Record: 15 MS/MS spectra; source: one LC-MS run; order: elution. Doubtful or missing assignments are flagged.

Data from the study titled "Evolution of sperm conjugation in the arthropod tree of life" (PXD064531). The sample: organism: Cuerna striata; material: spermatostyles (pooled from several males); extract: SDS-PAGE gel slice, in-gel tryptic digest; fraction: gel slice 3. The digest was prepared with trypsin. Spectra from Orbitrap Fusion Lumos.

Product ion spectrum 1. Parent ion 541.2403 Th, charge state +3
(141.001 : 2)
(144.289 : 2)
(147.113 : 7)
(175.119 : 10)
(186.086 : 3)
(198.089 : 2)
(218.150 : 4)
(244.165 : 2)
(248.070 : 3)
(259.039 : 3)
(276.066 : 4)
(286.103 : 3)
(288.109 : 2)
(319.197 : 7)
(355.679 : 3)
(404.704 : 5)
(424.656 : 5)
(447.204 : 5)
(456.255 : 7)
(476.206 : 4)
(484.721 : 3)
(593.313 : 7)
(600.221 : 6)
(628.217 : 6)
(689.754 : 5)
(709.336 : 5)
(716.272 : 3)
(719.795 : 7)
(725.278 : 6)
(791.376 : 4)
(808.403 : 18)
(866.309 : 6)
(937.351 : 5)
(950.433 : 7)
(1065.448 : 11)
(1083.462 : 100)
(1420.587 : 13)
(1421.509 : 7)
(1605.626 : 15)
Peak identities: no assignments
Ranked matches: unknown

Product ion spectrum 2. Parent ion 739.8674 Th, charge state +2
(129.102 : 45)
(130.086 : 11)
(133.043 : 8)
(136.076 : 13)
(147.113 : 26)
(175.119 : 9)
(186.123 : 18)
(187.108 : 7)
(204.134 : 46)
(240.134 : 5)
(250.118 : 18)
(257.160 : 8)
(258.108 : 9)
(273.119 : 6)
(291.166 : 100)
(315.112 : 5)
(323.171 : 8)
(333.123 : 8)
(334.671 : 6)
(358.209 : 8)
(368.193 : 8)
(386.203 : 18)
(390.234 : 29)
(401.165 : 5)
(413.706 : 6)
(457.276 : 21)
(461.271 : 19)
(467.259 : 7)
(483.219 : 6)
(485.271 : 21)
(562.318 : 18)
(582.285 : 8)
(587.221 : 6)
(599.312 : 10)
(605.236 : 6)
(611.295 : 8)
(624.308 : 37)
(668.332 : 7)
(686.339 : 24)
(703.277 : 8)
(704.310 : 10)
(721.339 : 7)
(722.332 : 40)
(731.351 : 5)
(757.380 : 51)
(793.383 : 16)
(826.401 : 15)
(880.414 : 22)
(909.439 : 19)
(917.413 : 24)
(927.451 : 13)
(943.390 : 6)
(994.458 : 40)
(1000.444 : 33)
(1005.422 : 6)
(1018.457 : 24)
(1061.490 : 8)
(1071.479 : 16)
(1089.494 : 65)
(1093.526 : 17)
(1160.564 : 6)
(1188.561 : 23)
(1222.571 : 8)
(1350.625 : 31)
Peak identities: no assignments
Ranked matches: unknown

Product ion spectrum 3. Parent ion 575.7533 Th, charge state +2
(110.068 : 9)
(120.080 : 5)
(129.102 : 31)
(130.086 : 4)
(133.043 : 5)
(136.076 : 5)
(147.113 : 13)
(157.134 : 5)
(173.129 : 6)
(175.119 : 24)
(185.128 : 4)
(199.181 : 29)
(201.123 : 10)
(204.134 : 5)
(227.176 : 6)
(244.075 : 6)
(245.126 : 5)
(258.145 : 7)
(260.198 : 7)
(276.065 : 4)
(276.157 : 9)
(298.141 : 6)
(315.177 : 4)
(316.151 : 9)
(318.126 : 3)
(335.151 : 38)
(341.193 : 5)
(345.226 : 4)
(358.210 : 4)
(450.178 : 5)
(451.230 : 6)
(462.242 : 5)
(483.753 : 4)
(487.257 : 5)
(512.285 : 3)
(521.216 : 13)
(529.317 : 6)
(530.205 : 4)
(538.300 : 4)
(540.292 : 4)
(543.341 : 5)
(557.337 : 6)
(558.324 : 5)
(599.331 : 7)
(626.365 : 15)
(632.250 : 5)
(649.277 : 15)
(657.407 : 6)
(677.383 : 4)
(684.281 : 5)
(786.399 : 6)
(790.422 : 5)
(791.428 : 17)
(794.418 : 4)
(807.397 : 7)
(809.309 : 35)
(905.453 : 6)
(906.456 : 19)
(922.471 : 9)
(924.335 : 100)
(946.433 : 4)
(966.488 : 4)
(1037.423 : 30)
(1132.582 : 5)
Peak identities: no assignments
Ranked matches: no reliable match

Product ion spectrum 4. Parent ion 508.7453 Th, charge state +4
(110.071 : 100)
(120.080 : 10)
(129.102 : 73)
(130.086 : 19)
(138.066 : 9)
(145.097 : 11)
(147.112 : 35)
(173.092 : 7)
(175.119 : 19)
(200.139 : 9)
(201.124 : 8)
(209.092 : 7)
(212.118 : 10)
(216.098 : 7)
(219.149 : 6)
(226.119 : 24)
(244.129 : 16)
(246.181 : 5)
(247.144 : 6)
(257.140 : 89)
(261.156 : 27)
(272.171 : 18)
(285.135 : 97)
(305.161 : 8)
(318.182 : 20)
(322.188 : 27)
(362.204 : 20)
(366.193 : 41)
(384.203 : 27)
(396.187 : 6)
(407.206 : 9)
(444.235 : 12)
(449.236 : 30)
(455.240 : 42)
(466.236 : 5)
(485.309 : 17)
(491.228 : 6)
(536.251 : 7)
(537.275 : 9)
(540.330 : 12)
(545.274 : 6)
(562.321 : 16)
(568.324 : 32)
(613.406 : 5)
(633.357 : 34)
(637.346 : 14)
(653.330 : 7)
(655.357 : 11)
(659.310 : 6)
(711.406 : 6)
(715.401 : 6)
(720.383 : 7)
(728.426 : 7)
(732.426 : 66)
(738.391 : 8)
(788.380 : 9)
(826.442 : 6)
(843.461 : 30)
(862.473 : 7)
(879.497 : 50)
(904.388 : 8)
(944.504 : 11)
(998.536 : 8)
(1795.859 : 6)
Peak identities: no assignments
Ranked matches: no peptide assigned
A peptide near this m/z would explain some peaks: HFVALSTNK, charge 2, m/z 508.78; its peaks: y1 147.112, y2 261.156, b2 285.135, y3 362.204, b3 384.203, y4 449.236, b4 455.240, y5 562.321, b5 568.324, y6 633.357, b6 655.357, y7 732.426, y8 879.497

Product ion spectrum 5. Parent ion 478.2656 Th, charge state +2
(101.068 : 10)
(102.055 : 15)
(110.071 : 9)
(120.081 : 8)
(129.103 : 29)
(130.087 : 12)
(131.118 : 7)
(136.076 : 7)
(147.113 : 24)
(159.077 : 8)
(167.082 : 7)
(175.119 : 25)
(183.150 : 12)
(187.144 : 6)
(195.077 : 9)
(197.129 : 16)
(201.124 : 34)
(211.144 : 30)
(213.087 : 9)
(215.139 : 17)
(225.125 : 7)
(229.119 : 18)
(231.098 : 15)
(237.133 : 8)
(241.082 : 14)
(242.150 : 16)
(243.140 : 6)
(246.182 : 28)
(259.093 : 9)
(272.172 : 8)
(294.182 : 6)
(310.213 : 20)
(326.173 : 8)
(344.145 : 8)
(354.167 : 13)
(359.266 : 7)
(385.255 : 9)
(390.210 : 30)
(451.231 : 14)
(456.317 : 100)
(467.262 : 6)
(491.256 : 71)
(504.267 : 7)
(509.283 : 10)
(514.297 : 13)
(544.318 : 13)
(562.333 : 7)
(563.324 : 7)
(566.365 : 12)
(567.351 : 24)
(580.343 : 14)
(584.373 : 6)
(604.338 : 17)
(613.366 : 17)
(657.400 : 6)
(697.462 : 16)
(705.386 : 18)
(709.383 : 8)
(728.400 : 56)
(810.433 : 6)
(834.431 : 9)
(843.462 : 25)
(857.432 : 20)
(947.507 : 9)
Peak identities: no assignments
Ranked matches: unassigned
A peptide near this m/z would explain some peaks: VEDVELPR, charge 2, m/z 478.76; its peaks: y1 175.119, b2 229.119, y2 272.172, b3 344.145, y3 385.255, y4 514.297, y5 613.366, y7 857.432

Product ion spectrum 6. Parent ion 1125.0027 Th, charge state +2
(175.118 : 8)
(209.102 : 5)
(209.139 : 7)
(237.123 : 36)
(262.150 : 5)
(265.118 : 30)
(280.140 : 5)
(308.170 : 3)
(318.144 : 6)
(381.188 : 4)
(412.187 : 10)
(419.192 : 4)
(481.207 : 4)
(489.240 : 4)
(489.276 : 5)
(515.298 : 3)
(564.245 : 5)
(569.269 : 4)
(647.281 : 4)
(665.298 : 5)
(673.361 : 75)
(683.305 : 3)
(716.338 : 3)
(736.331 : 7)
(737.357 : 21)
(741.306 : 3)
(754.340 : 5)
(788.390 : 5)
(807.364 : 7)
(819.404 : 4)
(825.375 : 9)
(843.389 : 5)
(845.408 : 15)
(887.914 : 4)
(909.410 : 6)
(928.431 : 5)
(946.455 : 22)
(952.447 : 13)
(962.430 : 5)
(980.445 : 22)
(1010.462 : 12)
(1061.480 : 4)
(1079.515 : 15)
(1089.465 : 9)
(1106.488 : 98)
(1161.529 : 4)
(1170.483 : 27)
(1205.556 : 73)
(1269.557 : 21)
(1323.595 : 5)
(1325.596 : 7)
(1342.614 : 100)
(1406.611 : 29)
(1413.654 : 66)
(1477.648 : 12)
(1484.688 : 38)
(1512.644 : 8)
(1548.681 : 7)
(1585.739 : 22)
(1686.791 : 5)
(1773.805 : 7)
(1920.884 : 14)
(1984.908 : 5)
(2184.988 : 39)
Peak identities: no assignments
Ranked matches: no peptide assigned

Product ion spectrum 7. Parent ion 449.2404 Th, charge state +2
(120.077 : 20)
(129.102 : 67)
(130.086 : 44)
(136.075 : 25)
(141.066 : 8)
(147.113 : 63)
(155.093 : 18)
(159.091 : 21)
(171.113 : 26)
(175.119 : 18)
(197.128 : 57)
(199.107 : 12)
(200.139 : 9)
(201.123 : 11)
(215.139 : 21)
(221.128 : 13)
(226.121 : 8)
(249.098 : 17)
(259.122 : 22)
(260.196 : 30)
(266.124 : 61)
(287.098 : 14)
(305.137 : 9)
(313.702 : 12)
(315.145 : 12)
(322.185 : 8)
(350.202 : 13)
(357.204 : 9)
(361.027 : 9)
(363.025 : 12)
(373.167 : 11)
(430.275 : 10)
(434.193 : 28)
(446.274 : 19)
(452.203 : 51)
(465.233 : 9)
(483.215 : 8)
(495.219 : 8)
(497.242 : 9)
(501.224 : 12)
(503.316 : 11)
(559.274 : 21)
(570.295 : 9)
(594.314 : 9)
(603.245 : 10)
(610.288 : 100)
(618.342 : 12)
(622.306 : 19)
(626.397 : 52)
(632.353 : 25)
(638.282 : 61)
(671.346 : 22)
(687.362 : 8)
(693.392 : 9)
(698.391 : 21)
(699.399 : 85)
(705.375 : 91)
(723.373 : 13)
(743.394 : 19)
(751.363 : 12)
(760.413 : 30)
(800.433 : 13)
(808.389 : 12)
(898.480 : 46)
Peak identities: no assignments
Ranked matches: no reliable match

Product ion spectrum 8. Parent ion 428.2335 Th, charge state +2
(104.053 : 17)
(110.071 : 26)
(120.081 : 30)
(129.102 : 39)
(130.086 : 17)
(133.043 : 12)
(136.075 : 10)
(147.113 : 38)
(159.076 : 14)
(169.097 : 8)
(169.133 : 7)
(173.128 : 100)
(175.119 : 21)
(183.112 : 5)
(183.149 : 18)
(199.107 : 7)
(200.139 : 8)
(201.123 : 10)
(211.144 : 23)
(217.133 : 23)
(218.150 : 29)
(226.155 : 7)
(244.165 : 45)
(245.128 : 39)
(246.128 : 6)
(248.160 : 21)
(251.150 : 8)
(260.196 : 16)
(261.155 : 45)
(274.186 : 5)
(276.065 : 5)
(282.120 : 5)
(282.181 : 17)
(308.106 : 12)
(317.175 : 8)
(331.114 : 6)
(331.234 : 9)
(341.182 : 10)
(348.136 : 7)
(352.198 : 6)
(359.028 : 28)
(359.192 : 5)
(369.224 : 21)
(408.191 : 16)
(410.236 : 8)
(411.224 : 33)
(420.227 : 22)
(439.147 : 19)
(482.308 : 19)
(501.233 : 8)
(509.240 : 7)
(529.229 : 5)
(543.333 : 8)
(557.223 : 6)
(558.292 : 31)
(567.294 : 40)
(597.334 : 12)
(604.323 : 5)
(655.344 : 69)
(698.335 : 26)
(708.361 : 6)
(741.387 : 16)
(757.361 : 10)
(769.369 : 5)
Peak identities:
m/z 120.081: imm. F
m/z 129.102: y1-18
m/z 130.086: y1-17
m/z 136.075: imm. Y
m/z 147.113: y1
m/z 173.128: a2
m/z 183.112: b2-18
m/z 201.123: b2
m/z 248.160: y2
m/z 408.191: internal-PFY
m/z 411.224: y3
m/z 509.240: internal-PFYT
m/z 558.292: y4
m/z 655.344: y5
Ranked matches:
- SLPFYTK 90%
Calculated monoisotopic mass: 854.4538 Da
Order taken from the database: S1-L2
Probable second peptide in the scan: SAMFC[+57.0215]LK, charge 2, m/z 428.71; its peaks: b2 159.076, y2 260.196, y3 420.227, y4 567.294, y5 698.335, y6 769.369

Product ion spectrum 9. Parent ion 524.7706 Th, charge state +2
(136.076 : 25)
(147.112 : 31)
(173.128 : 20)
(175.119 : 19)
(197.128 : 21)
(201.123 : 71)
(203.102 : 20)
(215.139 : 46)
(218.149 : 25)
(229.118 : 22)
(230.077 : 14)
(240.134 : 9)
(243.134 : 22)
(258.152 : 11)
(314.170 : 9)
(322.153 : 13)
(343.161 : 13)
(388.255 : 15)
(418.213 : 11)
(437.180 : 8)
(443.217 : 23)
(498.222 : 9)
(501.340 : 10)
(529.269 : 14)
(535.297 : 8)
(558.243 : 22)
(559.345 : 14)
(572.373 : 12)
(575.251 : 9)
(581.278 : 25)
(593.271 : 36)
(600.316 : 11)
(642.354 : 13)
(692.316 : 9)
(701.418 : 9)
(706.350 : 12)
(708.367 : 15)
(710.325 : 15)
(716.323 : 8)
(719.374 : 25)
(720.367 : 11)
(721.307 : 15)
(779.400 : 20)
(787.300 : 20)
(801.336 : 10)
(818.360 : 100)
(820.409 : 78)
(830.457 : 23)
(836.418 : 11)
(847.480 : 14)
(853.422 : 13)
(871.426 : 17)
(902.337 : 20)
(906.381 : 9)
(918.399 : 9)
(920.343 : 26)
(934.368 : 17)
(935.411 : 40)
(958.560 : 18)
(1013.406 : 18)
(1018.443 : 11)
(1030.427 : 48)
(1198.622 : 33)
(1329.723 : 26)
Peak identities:
m/z 147.112: y1
m/z 201.123: a2
m/z 229.118: b2
m/z 559.345: y5
m/z 719.374: y6
Ranked matches:
- DLTC[+57.0215]AELVK 75%
Probable second peptide in the scan: TEC[+57.0215]EDRPEFIPYDHMR, charge 4, m/z 524.48; its peaks: y1 175.119, y3 443.217, y4 558.243, y5 721.307, y6 818.360

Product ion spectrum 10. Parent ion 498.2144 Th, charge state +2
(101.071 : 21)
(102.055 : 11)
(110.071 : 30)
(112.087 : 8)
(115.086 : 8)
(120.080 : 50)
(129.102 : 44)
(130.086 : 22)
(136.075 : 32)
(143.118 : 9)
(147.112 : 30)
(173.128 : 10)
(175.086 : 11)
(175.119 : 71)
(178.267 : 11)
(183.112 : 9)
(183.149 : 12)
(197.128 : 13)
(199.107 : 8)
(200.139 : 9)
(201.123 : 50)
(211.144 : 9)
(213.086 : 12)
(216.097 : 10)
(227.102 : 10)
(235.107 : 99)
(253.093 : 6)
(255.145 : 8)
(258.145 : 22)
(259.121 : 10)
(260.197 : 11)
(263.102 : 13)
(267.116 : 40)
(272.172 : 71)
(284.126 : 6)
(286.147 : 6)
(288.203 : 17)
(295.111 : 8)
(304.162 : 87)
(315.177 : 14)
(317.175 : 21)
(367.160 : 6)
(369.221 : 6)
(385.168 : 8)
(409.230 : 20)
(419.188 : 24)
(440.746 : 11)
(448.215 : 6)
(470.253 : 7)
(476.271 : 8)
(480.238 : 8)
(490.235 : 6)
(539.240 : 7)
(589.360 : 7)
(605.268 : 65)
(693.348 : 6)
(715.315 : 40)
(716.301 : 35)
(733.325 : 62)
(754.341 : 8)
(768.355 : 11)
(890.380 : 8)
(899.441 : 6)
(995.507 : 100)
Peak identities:
m/z 101.071: imm. Q
m/z 102.055: imm. E
m/z 112.087: imm. R-17
m/z 120.080: imm. F
m/z 175.119: y1
m/z 235.107: a2
m/z 263.102: b2
m/z 286.147: y2-18
m/z 304.162: y2
m/z 419.188: y3
m/z 605.268: y4
m/z 715.315: y5-18
m/z 716.301: y5-17
m/z 733.325: y5
Ranked matches:
- DFQWDER 90%
Calculated monoisotopic mass: 994.4145 Da
Order taken from the database: D1-F2

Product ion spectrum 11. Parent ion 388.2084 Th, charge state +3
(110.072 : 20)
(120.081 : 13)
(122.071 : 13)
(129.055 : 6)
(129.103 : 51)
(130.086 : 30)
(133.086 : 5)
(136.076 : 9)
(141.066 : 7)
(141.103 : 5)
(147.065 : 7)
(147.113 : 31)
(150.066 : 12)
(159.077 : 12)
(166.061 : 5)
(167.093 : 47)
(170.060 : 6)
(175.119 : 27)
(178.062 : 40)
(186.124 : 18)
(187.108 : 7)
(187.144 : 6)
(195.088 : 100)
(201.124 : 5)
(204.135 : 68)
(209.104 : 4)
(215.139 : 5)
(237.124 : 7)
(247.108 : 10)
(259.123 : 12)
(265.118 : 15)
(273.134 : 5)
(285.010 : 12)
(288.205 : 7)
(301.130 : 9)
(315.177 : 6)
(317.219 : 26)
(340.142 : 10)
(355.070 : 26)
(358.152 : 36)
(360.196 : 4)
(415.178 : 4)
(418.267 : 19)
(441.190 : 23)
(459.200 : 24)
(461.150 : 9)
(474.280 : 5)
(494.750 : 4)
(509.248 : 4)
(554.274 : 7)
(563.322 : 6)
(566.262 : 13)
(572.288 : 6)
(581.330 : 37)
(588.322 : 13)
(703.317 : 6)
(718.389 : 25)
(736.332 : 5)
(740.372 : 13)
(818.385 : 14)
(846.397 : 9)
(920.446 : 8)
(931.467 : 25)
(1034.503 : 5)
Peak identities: no assignments
Ranked matches: unknown
A peptide near this m/z would explain some peaks: GHYTIGK, charge 2, m/z 388.21; its peaks: y1 147.113, b2 195.088, y2 204.135, y3 317.219, b3 358.152, y4 418.267, b4 459.200, y5 581.330, y6 718.389

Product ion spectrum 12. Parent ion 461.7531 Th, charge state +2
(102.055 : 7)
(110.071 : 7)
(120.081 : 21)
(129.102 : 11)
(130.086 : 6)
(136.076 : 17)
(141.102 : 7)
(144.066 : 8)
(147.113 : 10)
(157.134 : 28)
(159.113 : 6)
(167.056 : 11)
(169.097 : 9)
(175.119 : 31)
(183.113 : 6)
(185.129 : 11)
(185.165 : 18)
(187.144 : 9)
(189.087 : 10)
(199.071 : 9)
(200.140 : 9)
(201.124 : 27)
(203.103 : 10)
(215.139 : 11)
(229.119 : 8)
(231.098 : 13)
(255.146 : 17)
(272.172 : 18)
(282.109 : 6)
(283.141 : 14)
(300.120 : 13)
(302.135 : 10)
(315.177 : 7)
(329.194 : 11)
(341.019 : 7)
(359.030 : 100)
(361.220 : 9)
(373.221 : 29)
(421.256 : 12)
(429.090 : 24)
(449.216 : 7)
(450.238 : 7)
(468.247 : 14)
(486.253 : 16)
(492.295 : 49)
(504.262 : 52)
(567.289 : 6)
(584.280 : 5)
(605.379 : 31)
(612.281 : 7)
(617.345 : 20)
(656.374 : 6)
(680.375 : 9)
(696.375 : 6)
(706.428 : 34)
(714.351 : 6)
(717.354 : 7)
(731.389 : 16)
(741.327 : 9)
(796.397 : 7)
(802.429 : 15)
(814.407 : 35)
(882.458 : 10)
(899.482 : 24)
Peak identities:
m/z 120.081: imm. F
m/z 175.119: y1
m/z 189.087: a2
m/z 199.071: b2-18
m/z 300.120: b3-18
m/z 421.256: y3
m/z 492.295: y4
m/z 605.379: y5
m/z 706.428: y6
Ranked matches:
- DTTLAFVR 95%
Calculated monoisotopic mass: 921.4920 Da
Order taken from the database: D1-T2, F6-V7
Probable second peptide in the scan: ALTEAPANLMTPR, charge 3, m/z 462.25; its peaks: b2 185.129, y2 272.172, y3 373.221, y4 504.262, y5 617.345, y6 731.389, y7 802.429, y8 899.482

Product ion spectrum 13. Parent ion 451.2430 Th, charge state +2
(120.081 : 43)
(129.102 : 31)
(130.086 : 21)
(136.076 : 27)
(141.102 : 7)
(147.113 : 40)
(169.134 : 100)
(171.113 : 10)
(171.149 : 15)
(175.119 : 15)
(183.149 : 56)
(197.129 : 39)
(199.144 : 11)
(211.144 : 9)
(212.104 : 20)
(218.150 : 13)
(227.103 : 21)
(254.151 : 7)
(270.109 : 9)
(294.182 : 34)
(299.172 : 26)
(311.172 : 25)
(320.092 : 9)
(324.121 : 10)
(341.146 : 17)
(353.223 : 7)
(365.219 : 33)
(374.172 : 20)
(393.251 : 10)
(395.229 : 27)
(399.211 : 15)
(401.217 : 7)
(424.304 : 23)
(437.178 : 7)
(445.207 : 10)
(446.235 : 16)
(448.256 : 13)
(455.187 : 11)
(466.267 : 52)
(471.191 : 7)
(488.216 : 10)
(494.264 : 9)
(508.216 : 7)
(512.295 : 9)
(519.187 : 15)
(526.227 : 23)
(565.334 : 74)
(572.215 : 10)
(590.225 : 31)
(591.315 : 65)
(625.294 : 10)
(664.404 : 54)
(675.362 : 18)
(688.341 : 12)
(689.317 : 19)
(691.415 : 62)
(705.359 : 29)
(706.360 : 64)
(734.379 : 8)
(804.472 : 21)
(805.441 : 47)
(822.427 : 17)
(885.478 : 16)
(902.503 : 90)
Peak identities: no assignments
Ranked matches: unidentified
A peptide near this m/z would explain some peaks: GDM[+15.9949]AGAAVVVATFK, charge 3, m/z 451.57; its peaks: y1 147.113, y2 294.182, b3 320.092, y3 395.229, y4 466.267, b6 519.187, y5 565.334, b7 590.225, y6 664.404

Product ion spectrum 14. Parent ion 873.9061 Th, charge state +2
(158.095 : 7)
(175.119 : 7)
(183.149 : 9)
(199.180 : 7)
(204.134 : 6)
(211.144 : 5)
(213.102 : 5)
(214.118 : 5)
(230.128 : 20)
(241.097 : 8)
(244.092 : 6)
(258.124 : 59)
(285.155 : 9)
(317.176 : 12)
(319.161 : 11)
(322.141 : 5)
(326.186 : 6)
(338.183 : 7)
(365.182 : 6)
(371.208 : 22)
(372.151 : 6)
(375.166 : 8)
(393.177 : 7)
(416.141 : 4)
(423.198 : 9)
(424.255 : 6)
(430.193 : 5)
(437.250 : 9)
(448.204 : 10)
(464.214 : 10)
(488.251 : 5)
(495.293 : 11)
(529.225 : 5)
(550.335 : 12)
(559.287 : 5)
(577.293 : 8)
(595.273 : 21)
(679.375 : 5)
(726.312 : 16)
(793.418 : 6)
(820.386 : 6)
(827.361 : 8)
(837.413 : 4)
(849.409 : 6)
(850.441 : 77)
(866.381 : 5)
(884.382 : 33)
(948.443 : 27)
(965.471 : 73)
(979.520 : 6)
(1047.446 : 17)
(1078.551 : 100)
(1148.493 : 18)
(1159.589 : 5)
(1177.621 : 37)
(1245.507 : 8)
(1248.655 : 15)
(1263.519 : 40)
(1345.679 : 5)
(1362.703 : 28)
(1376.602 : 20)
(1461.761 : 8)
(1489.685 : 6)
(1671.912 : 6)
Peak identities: no assignments
Ranked matches: none found
A peptide near this m/z would explain some peaks: ASAYALQDQPIVNAVIDGNEIVYR, charge 3, m/z 873.79; its peaks: y1 175.119, y2 338.183, b4 393.177, y3 437.250, b5 464.214, y4 550.335, y5 679.375, y6 793.418, b8 820.386, y7 850.441, b9 948.443, y8 965.471, y9 1078.551, y10 1177.621, y11 1248.655, y12 1362.703, y13 1461.761, y15 1671.912

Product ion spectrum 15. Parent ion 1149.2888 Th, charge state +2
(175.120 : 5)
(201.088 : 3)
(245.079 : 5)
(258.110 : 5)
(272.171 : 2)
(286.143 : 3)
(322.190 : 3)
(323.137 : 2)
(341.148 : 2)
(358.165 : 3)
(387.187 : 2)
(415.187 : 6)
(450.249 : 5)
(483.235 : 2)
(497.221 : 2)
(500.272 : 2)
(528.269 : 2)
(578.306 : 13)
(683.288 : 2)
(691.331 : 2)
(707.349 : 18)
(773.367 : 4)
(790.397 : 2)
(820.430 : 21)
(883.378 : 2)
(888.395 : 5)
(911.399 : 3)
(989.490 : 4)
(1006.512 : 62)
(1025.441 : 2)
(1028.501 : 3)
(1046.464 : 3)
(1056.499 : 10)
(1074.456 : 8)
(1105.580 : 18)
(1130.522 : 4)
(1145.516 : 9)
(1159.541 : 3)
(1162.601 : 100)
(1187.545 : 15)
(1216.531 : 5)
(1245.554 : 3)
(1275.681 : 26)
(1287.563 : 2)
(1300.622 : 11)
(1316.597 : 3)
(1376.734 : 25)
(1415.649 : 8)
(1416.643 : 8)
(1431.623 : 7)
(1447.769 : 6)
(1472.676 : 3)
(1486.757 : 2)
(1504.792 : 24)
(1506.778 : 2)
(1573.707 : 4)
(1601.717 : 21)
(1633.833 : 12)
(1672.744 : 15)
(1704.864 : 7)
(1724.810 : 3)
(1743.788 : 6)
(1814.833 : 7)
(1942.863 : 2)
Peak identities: no assignments
Ranked matches: no reliable match
A peptide near this m/z would explain some peaks: GIDEIYVEHMLDGEAAAEGATLGVWIEQQFR, charge 3, m/z 1149.89; its peaks: y1 175.120, y2 322.190, y3 450.249, b5 528.269, y4 578.306, b6 691.331, y5 707.349, b7 790.397, y6 820.430, y7 1006.512, b9 1056.499, y8 1105.580, y9 1162.601, b10 1187.545, y10 1275.681, b11 1300.622, y11 1376.734, b12 1415.649, y12 1447.769, b13 1472.676, y13 1504.792, b14 1601.717, y14 1633.833, b15 1672.744, y15 1704.864, b16 1743.788, b17 1814.833